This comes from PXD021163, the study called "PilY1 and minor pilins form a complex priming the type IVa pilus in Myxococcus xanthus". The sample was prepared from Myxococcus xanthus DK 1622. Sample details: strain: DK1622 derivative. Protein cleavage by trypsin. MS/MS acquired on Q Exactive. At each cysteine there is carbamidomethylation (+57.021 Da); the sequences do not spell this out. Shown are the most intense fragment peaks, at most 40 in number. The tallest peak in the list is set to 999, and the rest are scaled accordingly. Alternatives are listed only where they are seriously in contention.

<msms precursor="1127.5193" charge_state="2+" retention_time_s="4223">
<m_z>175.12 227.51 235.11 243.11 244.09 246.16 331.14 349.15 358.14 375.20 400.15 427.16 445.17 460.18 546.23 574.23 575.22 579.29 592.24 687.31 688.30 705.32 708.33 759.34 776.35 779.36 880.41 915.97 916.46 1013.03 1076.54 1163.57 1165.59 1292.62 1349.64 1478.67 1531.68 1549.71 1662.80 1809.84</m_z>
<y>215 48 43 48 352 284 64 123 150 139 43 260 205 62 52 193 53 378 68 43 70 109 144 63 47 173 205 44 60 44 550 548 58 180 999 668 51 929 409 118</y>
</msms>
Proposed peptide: DQNSFLAEGESPVTAEGFEAR (confident, 99%)
Mods: none; Elemental formula: C96H144N26O37; Monoisotopic mass: 2253.0186 Da; Share of listed intensity explained: 92%; Neutral mass: 2253.024 Da; Order not shown by the fragments: D1-Q2, P12-V13, G17-F18
Explained peaks: 175.12 [y1], 235.11 [int. SF], 243.11 [int. QN], 244.09 [b2], 246.16 [y2], 331.14 [int. NSF-H2O], 349.15 [int. NSF], 358.14 [b3], 375.20 [y3], 427.16 [b4-H2O], 445.17 [b4], 574.23 [b5-H2O], 579.29 [y5], 592.24 [b5], 687.31 [b6-H2O], 688.30 [b6-NH3], 705.32 [b6], 708.33 [y6], 759.34 [b7-NH3], 776.35 [b7], 779.36 [y7], 880.41 [y8], 1076.54 [y10], 1163.57 [y11], 1292.62 [y12], 1349.64 [y13], 1478.67 [y14], 1549.71 [y15], 1662.80 [y16]